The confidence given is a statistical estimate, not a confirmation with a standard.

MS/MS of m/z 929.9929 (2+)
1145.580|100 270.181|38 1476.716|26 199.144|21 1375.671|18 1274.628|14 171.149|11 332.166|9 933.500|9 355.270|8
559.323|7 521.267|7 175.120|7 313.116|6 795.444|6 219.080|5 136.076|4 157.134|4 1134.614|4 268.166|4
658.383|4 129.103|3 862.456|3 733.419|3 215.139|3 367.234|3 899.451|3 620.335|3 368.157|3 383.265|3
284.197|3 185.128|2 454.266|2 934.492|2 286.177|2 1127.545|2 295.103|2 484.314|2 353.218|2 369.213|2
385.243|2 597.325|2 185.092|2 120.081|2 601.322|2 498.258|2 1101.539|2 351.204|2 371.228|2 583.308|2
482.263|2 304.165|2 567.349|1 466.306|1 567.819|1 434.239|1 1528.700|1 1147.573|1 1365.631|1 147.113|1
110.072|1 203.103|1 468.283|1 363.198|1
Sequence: VVAITTEPDAELVSATSR
Certainty: 0.99
PTMs: none; Formula: C79H135N21O30; Protein match: glutamine--fructose-6-phosphate transaminase (isomerizing) (Tb07.10C21.470, Q582H1); Organism: Trypanosoma brucei; Order not shown by the fragments: P8-D9, T16-S17
Peak labels: y1 at 175.120 | y3 at 363.198 | y4 at 434.239 | y5 at 521.267 | y6 at 620.335 | y7 at 733.419 | y8 at 862.456 | y9 at 933.500 | y11 at 1145.580 | y12 at 1274.628 | y13 at 1375.671 | y14 at 1476.716 | b2 at 199.144 | b3 at 270.181 | b4 at 383.265 | b5 at 484.314 | b5-H2O at 466.306 | b6-H2O at 567.349 | a2 at 171.149 | a4 at 355.270 | internal-AI-CO at 157.134 | internal-TT-H2O at 185.092 | internal-AI at 185.128 | internal-TT at 203.103 | internal-IT at 215.139 | internal-AIT-H2O at 268.166 | internal-VAI at 284.197 | internal-AIT at 286.177 | internal-LVSA at 371.228 | internal-VAIT at 385.243

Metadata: The sample is from Trypanosoma brucei. Sample details: material: cells; time: bloodstream form. Cleaved with trypsin. Run on Q Exactive. Fragments with a clear isotope pattern were recalculated as singly charged ions.